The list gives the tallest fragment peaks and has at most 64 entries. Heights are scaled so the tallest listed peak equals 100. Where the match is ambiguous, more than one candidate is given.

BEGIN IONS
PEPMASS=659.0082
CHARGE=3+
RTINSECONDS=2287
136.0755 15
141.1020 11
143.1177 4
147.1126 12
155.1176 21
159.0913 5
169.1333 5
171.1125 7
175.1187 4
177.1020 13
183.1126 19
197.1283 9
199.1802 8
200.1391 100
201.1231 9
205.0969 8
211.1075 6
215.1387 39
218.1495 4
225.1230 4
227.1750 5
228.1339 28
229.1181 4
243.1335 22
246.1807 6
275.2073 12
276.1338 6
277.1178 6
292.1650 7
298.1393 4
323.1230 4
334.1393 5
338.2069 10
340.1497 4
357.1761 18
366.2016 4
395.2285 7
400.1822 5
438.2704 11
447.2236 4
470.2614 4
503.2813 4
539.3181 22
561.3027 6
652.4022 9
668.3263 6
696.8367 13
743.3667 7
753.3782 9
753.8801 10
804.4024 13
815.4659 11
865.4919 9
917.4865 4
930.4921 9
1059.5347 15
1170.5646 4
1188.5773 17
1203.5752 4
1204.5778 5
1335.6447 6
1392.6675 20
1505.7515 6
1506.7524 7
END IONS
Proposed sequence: NIEILGFEEDYITYKK
Estimated confidence: 0.99
Could also be: nothing close
Elemental formula: C92H139N19O29
Calculated mass: 1973.9986 Da
Matched intensity: 74%
Source protein: Peptidase M24 (Cthe_0848, A3DDQ4)
Location: 92-107
Species: Acetivibrio thermocellus
Ions assigned: y1 = 147.1126; y2 = 275.2073; y3 = 438.2704; y4 = 539.3181; y5 = 652.4022; y6 = 815.4659; y7 = 930.4921; y8 = 1059.5347; y9 = 1188.5773; y10 = 1335.6447; y10++ = 668.3263; y11 = 1392.6675; y11++ = 696.8367; y12 = 1505.7515; y12++ = 753.3782; b2 = 228.1339; b3 = 357.1761; b4 = 470.2614; y9-H2O = 1170.5646; b2-NH3 = 211.1075; b3-NH3 = 340.1497; a2 = 200.1391; int. LG-CO = 143.1177; int. LG = 171.1125; int. GF-CO = 177.1020; int. IT-H2O = 197.1283; int. IL-CO = 199.1802; int. GF = 205.0969; int. IT = 215.1387; int. IE-H2O = 225.1230; int. IL = 227.1750; int. IE = 243.1335; int. FE = 277.1178; int. YK = 292.1650; int. GFE = 334.1393; int. LGFE = 447.2236; Imm-Y = 136.0755; y12++ isotope = 753.8801; y12 isotope = 1506.7524

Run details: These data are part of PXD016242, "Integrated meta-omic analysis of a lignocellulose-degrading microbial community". Recorded for this sample: organism: SEM1b microbial consortium (Ruminiclostridium thermocellum, Coprothermobacter proteolyticus, Methanothermobacter thermautotrophicus and others); material: cells from culture; medium: spruce cellulose medium; time: 13 h. Peptides were produced with trypsin as the protease. Run on Q Exactive, fragmented with HCD.